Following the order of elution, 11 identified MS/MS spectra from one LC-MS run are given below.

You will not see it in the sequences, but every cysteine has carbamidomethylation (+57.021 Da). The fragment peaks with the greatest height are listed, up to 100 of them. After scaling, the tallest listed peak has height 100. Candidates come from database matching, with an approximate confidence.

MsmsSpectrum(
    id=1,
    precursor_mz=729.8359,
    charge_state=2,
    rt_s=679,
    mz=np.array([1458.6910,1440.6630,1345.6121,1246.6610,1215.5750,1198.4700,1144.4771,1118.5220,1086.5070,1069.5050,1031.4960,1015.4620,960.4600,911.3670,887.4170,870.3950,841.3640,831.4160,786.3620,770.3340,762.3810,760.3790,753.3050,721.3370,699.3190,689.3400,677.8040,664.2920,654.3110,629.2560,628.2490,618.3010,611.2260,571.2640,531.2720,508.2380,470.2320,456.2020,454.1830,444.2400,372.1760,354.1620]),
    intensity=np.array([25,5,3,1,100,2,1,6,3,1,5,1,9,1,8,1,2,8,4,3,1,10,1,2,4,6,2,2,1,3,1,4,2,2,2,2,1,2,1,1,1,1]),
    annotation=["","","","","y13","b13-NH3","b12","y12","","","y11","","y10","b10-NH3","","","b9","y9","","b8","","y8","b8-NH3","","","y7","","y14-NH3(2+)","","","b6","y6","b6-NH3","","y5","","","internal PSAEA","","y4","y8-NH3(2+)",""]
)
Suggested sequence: NEPSAEAAASSEAPK
Assignment confidence: 0.99
Elemental formula: C59H95N17O26
Matched intensity: 70%
Species: Periconia digitata

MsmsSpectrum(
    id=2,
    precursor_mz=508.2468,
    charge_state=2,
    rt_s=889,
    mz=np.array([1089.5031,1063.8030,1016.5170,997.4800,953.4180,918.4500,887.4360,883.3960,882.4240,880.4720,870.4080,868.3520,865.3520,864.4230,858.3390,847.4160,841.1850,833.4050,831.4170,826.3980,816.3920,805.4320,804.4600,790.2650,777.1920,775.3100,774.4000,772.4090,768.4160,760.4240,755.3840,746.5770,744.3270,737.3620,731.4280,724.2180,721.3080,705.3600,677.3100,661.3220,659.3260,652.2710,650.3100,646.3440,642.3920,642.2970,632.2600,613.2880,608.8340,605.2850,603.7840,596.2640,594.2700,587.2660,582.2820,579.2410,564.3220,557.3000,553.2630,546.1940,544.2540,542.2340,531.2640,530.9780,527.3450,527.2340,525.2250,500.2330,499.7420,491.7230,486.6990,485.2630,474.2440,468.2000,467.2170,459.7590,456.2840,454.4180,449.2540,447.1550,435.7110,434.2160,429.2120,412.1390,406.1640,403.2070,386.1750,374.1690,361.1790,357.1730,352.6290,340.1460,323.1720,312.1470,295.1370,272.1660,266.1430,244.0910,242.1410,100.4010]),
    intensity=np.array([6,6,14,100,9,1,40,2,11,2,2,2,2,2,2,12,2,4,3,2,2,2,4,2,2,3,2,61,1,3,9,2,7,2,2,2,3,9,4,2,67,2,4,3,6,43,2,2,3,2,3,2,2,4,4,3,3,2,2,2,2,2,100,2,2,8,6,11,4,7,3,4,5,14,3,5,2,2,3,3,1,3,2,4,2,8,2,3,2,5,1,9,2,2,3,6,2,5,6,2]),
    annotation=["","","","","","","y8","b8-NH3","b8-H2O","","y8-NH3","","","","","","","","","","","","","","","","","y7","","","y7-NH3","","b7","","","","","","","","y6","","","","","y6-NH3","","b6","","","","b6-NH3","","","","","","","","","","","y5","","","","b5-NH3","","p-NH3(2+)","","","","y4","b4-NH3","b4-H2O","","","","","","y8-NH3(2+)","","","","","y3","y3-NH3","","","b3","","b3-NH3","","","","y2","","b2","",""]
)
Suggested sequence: QDLQGAMRP
Assignment confidence: 0.99
Elemental formula: C41H70N14O14S
Matched intensity: 54%
Species: Periconia digitata

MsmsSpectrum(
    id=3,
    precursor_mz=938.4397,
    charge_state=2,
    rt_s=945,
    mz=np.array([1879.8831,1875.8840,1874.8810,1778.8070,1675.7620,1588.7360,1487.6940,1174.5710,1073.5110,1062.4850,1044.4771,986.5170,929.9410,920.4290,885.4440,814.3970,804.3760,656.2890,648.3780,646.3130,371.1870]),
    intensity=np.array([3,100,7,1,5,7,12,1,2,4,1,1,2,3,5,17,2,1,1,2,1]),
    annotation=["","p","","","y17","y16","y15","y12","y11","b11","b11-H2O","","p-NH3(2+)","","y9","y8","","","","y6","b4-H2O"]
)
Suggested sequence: SLSTPSETSTAPAPTSDAR
Assignment confidence: 0.90
Elemental formula: C76H126N22O33
Matched intensity: 89%
Species: Periconia digitata

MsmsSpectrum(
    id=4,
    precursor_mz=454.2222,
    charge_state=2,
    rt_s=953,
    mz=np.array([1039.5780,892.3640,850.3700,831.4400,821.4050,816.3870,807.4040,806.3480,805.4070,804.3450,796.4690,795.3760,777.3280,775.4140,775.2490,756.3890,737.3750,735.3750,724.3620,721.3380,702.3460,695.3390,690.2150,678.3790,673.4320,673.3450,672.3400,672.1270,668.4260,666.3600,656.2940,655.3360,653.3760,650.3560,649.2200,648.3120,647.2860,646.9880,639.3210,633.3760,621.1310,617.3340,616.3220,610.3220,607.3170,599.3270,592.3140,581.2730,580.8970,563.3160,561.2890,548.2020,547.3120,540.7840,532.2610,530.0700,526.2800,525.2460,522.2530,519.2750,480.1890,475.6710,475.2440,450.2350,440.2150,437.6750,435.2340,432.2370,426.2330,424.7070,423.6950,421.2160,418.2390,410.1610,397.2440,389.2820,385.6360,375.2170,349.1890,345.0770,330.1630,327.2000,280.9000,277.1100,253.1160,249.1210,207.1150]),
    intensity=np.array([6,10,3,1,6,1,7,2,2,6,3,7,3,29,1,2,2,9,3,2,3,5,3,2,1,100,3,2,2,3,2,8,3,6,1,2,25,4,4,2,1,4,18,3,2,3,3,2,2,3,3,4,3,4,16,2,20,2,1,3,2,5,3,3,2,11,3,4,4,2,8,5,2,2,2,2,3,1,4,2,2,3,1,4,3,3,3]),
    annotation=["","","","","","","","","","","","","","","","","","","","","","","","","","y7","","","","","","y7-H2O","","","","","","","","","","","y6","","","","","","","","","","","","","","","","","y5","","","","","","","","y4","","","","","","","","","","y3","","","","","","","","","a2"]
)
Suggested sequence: SFGPSGLDK
Assignment confidence: 0.98
Elemental formula: C40H62N10O14
Matched intensity: 29%
Species: Periconia digitata

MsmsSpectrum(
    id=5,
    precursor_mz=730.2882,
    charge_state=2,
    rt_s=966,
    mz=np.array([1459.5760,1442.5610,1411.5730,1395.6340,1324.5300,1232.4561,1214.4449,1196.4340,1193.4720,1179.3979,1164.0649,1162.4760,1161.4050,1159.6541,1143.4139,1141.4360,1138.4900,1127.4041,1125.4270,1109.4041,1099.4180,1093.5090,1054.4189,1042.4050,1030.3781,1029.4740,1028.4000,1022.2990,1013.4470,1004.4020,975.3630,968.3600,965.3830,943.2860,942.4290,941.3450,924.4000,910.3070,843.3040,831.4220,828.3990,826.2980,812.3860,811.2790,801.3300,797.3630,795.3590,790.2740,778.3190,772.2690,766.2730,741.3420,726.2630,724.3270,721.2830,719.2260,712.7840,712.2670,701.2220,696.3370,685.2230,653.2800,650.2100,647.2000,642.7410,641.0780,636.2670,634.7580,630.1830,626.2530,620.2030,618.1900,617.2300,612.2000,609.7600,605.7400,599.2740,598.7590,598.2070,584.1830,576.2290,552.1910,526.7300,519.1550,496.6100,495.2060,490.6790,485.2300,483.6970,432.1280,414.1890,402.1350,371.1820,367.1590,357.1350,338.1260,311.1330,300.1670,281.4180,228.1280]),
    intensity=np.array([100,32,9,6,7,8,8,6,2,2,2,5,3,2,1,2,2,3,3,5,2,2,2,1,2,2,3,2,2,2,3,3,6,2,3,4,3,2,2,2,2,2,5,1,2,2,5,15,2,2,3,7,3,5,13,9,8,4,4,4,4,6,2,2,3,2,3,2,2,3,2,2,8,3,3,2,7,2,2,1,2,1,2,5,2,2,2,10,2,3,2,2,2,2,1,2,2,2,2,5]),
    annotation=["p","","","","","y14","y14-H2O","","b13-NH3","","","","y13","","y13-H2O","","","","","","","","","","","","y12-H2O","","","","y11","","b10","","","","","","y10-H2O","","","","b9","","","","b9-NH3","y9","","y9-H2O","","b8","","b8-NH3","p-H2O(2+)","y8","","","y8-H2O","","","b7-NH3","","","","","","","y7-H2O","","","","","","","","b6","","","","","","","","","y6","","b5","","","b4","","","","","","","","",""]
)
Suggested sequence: NLADANAAAESSAGSS plus an aluminium ion in place of three protons (+23.958 Da), site not determined
Assignment confidence: 0.90
Species: Periconia digitata

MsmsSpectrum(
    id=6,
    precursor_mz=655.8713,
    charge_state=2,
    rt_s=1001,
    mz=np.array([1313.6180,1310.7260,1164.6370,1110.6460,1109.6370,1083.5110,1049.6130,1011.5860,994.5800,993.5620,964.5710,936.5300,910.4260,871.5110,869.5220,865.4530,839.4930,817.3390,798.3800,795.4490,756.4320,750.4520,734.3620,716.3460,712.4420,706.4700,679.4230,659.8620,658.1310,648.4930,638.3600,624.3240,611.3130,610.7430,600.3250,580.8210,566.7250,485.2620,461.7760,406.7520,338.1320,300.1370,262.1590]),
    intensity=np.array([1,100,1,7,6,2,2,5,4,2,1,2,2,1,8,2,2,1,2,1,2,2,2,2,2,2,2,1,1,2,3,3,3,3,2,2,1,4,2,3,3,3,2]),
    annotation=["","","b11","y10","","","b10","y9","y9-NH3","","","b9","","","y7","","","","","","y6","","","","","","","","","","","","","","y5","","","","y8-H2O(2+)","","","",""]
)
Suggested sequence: AEVAALRPQLDK
Assignment confidence: 0.99
Elemental formula: C57H99N17O18
Matched intensity: 17%
Species: Periconia digitata

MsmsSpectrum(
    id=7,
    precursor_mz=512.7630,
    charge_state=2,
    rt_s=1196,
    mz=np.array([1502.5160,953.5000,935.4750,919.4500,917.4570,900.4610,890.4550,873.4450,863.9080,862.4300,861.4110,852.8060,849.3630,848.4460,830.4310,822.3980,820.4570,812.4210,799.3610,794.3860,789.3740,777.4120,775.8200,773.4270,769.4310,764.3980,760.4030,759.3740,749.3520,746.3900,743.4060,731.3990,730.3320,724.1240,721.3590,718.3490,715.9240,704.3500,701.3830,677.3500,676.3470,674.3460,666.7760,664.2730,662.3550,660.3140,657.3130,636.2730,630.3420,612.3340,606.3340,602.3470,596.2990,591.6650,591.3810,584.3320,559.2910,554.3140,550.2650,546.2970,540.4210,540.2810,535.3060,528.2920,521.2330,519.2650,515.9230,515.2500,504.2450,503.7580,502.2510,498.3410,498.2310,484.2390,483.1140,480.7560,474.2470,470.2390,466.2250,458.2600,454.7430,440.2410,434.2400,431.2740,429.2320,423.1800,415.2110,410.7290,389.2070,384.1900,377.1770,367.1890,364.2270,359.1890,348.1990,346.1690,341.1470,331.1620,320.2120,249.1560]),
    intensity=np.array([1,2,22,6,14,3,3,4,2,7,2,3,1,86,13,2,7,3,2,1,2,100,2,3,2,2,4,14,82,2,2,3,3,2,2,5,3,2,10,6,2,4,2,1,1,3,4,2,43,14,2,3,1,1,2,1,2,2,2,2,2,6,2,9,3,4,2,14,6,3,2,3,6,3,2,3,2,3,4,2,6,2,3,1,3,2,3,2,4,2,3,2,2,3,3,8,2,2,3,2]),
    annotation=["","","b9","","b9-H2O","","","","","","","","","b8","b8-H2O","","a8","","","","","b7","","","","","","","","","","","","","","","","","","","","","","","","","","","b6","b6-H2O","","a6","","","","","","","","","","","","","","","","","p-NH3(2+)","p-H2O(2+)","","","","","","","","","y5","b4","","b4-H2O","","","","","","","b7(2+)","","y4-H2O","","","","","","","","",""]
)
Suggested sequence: KSLETAFASA
Assignment confidence: 0.99
Elemental formula: C45H73N11O16
Matched intensity: 49%
Species: Periconia digitata

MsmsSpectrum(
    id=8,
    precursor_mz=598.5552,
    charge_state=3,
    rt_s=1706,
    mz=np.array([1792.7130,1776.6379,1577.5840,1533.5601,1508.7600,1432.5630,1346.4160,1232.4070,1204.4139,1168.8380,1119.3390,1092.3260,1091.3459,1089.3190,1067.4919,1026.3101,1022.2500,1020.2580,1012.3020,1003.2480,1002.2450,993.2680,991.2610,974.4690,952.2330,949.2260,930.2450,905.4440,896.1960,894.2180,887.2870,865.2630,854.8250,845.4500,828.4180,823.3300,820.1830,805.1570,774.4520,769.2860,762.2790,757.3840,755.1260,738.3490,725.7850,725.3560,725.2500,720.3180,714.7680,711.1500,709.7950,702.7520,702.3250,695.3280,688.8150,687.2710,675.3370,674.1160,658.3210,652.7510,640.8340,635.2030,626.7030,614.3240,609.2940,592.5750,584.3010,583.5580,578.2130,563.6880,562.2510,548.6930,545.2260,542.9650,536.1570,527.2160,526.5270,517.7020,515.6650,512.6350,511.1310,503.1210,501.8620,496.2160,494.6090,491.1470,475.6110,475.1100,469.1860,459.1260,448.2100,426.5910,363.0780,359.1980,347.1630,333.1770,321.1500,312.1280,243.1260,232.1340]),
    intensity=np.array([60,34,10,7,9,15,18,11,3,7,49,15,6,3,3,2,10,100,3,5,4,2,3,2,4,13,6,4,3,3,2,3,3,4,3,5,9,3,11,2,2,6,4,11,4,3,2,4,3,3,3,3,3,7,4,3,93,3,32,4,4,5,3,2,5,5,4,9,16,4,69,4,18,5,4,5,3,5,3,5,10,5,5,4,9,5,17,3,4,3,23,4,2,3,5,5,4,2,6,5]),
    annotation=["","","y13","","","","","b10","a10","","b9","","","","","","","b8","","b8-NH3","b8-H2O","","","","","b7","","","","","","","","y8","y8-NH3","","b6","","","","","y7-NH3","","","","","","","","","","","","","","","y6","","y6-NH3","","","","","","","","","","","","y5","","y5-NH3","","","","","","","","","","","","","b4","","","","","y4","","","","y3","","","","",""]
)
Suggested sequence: SECNFEEAVLNTDGR with an iron(III) ion in place of three protons (+52.911 Da); the site is not settled
Assignment confidence: 0.90
Species: Periconia digitata

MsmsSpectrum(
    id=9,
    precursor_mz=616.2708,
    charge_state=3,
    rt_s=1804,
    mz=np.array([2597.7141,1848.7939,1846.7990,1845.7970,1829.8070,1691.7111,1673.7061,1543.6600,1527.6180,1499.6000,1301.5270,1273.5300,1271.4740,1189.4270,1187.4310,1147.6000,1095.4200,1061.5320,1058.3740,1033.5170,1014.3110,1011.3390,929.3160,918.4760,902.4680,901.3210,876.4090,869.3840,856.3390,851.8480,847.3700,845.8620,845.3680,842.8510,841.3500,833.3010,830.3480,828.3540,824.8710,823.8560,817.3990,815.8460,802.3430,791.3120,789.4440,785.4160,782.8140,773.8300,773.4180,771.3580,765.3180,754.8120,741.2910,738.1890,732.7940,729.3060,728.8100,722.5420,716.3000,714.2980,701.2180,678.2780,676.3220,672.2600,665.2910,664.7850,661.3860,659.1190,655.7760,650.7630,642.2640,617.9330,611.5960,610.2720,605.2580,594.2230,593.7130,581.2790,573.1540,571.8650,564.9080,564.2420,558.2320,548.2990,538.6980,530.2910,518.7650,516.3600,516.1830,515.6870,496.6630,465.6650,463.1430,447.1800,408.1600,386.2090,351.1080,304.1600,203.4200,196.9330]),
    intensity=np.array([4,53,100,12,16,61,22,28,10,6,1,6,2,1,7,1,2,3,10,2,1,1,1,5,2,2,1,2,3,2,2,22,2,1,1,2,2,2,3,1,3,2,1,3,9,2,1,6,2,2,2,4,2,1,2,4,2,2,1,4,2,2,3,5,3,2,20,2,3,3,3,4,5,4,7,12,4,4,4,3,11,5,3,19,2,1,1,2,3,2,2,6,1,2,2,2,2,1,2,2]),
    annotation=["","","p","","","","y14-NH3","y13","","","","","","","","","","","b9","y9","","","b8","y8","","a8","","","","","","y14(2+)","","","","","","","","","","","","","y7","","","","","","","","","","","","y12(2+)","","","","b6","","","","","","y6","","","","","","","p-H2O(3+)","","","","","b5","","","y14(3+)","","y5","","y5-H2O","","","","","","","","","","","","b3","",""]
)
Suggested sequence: GVFSEQIDEQIQATTK + an iron(III) ion in place of three protons (+52.911 Da) (site open)
Assignment confidence: 0.90
Species: Periconia digitata

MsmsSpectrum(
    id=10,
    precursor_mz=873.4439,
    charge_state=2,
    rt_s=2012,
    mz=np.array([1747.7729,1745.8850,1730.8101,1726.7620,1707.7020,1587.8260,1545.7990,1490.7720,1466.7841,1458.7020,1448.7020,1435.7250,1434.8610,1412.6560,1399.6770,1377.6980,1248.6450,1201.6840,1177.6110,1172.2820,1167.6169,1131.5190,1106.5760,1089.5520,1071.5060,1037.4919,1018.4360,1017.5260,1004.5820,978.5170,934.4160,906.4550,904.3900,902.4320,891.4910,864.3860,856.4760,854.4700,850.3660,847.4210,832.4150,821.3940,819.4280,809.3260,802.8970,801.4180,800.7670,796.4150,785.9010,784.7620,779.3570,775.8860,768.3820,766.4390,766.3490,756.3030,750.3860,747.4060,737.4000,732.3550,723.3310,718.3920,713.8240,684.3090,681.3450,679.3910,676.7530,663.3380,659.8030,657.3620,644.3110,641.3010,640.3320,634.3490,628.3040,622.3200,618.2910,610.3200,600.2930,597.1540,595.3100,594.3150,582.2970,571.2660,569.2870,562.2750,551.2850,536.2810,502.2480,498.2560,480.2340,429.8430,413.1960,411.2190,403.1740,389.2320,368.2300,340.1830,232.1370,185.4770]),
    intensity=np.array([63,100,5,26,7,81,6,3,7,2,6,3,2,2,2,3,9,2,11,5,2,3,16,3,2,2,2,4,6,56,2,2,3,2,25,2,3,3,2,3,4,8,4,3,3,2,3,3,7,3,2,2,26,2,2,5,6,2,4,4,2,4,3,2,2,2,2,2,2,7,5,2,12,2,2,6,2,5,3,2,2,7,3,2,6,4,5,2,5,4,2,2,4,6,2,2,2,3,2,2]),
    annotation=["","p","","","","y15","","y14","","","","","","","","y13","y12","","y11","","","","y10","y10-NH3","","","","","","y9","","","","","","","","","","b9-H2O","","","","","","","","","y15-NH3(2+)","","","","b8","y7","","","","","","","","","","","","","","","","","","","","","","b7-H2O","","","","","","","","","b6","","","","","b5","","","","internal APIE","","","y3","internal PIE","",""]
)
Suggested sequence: SAPIEAAQPDDVALVLH
Assignment confidence: 0.99
Elemental formula: C77H124N20O26
Matched intensity: 49%
Species: Periconia digitata

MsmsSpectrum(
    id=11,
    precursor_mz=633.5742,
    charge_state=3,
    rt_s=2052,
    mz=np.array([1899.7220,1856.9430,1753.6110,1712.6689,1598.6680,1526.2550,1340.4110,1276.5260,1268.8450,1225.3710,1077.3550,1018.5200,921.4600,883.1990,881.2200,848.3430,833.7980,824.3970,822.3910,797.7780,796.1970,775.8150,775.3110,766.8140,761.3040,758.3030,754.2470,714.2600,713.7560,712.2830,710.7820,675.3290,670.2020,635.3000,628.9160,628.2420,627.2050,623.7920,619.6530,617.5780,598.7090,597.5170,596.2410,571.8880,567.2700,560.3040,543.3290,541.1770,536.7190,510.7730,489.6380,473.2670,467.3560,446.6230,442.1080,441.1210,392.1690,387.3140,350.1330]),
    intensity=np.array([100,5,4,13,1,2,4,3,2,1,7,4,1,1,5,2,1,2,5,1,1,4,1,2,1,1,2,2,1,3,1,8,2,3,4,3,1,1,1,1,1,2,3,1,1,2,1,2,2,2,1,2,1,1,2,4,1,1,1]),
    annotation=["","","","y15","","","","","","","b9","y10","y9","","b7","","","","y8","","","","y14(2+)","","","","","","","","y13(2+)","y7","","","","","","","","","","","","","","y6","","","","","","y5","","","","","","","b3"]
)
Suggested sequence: DAYESFDPVFDSPAASK plus an iron(III) ion in place of three protons (+52.911 Da), site not determined
Assignment confidence: 0.90
Species: Periconia digitata

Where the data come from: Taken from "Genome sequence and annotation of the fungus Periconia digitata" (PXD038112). The sample was obtained from Periconia digitata. Recorded for this sample: strain: Y3 (CNCM I-4278); material: mycelium. Digestion of the proteins employed trypsin. Spectrometer: timsTOF Pro.